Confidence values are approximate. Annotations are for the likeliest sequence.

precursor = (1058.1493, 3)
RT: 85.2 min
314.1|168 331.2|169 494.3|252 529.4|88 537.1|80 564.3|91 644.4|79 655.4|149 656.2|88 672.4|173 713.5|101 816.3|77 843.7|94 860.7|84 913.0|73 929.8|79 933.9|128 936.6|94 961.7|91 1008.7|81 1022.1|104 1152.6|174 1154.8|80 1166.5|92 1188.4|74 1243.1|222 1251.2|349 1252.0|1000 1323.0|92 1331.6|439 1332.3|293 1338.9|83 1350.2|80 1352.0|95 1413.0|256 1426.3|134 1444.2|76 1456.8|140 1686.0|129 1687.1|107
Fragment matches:
y11: 1338.9
y12++ +S: 713.5
y14 +FL: 1686.0
y14++: 843.7
y16++ +AD: 936.6
y22++: 1251.2
y24++ +YC[+57.0215]: 1413.0
b5: 672.4
b10: 1188.4
b3-H2O: 331.2
b4-H2O: 494.3
a5: 644.4
y14 isotope: 1687.1
Peptide matches:
  [+57.0215]-FGSYC[+57.0215]PTTC[+57.0215]GIADFLSNYQTSVDKDLR (0.35)
Measured neutral mass: 3171.426 Da

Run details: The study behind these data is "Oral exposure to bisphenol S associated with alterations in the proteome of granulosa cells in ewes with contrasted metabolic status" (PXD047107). Sample source (organism): Ovis aries. The study examines how chronic oral bisphenol S exposure (0 or 50 µg/kg/day) affects the granulosa cell proteome of ewes on restricted or well-fed diets, in a 2x2 design with 4 pooled biological replicates per group. The sample: strain: Ile-de-France; material: granulosa cells from preovulatory follicles; fraction: gel band 3. Enzyme: trypsin. The experiment used LTQ Orbitrap Velos as its mass spectrometer. Expect fragment mass errors of up to 0.5 m/z.